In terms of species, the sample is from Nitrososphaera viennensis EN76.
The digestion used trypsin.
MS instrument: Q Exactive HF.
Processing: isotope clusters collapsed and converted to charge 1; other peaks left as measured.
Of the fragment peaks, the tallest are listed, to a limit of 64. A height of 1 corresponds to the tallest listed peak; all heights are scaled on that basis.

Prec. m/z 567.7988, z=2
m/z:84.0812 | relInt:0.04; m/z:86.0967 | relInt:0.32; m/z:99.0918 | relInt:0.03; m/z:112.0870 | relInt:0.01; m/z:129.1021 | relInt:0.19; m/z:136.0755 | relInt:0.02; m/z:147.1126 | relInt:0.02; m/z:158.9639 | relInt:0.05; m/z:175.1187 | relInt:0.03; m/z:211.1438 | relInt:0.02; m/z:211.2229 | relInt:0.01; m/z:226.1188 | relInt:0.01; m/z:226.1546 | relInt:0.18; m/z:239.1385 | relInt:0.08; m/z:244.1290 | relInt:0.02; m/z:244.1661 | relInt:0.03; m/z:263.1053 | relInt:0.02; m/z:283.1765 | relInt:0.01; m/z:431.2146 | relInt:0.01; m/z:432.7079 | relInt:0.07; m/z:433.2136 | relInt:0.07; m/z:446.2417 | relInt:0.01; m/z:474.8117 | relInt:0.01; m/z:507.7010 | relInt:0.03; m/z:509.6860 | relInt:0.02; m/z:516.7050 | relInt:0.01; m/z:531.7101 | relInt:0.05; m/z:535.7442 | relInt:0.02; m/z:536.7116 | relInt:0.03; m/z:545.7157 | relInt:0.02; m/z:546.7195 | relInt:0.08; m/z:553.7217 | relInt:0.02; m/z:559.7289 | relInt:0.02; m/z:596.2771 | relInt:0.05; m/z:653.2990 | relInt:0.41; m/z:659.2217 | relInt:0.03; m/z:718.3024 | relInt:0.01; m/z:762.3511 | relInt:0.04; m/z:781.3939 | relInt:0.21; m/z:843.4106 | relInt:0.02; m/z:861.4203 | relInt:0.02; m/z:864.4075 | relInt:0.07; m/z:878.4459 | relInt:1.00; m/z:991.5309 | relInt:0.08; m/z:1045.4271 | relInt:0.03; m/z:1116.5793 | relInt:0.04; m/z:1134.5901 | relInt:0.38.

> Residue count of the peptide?
11 residues long.

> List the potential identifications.
1. [Acetyl]-TLPKGYGSGGR (99%)

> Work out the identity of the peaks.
{"imm K-NH3": 84.0812, "imm L/I": 86.0967, "imm R-NH3": 112.0870, "imm Y": 136.0755, "y1": 175.1187, "int(LP)": 211.1438, "int(PK)": 226.1546, "b2-H2O": 239.1385, "int(PKG)": 283.1765, "y9-NH3^2": 431.2146, "y5": 433.2136, "int(PKGY)": 446.2417, "y6": 596.2771, "y7": 653.2990, "y8": 781.3939, "y9-NH3": 861.4203, "y9": 878.4459, "y10": 991.5309, "precursor": 1134.5901}

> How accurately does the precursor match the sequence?
+0.1 ppm, based on a calculated m/z of 567.7987.

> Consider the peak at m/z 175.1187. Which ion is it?
The signal at m/z 175.1187 is annotated y1: the last residue (R), charge 1+.

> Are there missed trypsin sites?
n = 1; after K4.